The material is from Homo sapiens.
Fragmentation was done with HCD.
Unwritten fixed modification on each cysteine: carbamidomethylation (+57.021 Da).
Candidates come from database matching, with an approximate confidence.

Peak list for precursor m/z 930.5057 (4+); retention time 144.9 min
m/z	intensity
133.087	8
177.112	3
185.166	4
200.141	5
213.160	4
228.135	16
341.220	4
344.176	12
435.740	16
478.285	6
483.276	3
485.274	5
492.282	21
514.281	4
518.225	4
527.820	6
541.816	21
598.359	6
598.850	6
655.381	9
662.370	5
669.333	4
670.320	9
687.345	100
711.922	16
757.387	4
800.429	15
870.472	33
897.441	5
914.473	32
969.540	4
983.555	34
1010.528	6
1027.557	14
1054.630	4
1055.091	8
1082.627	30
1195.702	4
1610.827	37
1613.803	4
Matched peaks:
int(LV-CO): 185.166
int(IN-CO): 200.141
int(LV): 213.160
int(IN): 228.135
int(INL): 341.220
y6++: 344.176
y9++: 514.281
y6-H2O: 669.333
y6-NH3: 670.320
y6: 687.345
y7: 800.429
y8-NH3: 897.441
y8: 914.473
y9-NH3: 1010.528
y9: 1027.557
y19++: 1055.091
b15: 1610.827
Candidates: {"PSQEGQN(+0.98)PSLSSIRKLIRDGSIDLVINLPNNNTK": "25%", "PSQEGQ(+0.98)NPSLSSIRKLIRDGSIDLVINLPNNNTK": "15%", "PSQ(+0.98)EGQNPSLSSIRKLIRDGSIDLVINLPNNNTK": "15%"}
The site of the modification is ambiguous.